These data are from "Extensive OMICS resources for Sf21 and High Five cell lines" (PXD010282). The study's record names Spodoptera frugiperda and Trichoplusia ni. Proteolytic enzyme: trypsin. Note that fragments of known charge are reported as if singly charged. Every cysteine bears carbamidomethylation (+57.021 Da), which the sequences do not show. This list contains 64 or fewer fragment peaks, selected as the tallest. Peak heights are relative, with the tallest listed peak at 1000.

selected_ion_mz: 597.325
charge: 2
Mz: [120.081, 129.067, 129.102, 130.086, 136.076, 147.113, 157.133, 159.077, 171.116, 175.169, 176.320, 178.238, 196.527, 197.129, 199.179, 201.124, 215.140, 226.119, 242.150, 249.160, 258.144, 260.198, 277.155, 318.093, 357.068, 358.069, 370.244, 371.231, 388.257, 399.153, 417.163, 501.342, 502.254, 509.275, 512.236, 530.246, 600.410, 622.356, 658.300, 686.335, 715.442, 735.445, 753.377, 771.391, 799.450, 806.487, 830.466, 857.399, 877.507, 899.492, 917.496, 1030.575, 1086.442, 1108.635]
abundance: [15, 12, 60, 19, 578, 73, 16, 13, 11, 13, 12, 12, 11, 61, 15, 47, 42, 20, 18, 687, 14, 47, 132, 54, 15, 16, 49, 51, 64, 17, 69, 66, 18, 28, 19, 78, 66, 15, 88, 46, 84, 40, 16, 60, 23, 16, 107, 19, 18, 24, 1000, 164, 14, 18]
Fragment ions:
147.113: y1
260.198: y2
388.257: y3
501.342: y4
600.410: y5
715.442: y6
830.466: y7
917.496: y8
1030.575: y9
277.155: b2
129.102: y1-H2O
130.086: y1-NH3
370.244: y3-H2O
371.231: y3-NH3
899.492: y8-H2O
249.160: a2
201.124: LS internal
242.150: LQ internal
318.093: SDD internal
417.163: SDDV internal
136.076: imm. Y
Peptide matches:
* YLSDDVLQIK (almost certain)
Explained intensity: 81%
Bond coverage: 9 of 9
Source protein: Lysosomal alpha-glucosidase-like (LOC113497839, A0A7E5VYM3)
Location: 340-349